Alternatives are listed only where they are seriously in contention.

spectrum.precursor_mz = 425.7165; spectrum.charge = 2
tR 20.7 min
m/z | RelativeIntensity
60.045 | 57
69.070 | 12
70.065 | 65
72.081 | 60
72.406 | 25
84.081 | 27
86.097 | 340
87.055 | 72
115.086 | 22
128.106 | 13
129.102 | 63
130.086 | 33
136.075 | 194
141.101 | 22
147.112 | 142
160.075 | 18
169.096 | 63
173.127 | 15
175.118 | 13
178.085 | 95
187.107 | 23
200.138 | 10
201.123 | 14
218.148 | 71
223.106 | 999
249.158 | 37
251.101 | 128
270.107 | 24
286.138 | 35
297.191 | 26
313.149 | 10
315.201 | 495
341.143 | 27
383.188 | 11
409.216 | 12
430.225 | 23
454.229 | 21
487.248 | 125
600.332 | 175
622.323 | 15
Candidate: SYIGDPAK (tentative) / SYLGDPAK (tentative)
Identified fragments, assuming the first: y_1 at 147.112; y_2 at 218.148; y_3 at 315.201; y_4 at 430.225; y_5 at 487.248; y_6 at 600.332; b_2 at 251.101; y_1-H2O at 129.102; y_1-NH3 at 130.086; y_2-H2O at 200.138; y_2-NH3 at 201.123; y_3-H2O at 297.191; a_1 at 60.045; a_2 at 223.106; int. PA-CO at 141.101; int. PA at 169.096; int. GDP at 270.107; int. IGD at 286.138; int. GDPA at 341.143; int. IGDP at 383.188; immonium P at 70.065; immonium K-NH3 at 84.081; immonium L/I at 86.097; immonium Y at 136.075

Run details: Source organism: Nitrospira moscoviensis. Sample details: run type: fraction series; strain: M-1; genome: NZ_CP011801.1; material: cells; medium: NOB mineral salts medium with nitrite; setting: membrane bioreactor, steady state; extract: soluble protein fraction, high pH reversed-phase fractionated; fraction: high pH fraction 2. Proteolysis was carried out with trypsin. The data come from Q Exactive.